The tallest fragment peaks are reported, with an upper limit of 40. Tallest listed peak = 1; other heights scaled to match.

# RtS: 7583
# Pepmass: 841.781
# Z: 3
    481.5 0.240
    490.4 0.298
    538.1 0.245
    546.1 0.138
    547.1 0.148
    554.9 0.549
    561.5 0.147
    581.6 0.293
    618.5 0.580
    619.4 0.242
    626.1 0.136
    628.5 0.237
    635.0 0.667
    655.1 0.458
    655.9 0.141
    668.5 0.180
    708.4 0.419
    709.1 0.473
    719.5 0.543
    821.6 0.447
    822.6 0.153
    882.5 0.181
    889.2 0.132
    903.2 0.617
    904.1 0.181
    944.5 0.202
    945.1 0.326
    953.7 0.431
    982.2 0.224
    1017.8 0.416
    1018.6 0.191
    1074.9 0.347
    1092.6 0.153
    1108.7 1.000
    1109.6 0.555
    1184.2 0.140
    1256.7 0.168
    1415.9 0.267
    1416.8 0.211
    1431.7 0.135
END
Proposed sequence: (tmt)-ITHSP(ox)LTIC(cam)FPEYTGANK(tmt)
How sure: toss-up
Competing matches: (tmt)-ITH(ox)SPLTIC(cam)FPEYTGANK(tmt) - long shot
Interpreted peaks, taking the likeliest candidate:
mz,ion
1108.7,y8
635.0,b9++
903.2,b13++
618.5,y4
1109.6,y8 13C
554.9,b8++ or y8++
719.5,y5
821.6,b12++
953.7,b14++
708.4,y10++ or b10++
1017.8,b16++
1074.9,b17++
490.4,y2
1415.9,b10 or y10
619.4,y4 13C
628.5,y9++
982.2,b15++
944.5,b14-H2O++
882.5,y6
668.5,b4
561.5,y3
626.1,b9-H2O++

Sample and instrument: The sample derives from Homo sapiens. Protease for the digest: trypsin. Acquisition: CID on Orbitrap Fusion. Fragments were measured at unit resolution, so match them within 0.5 m/z.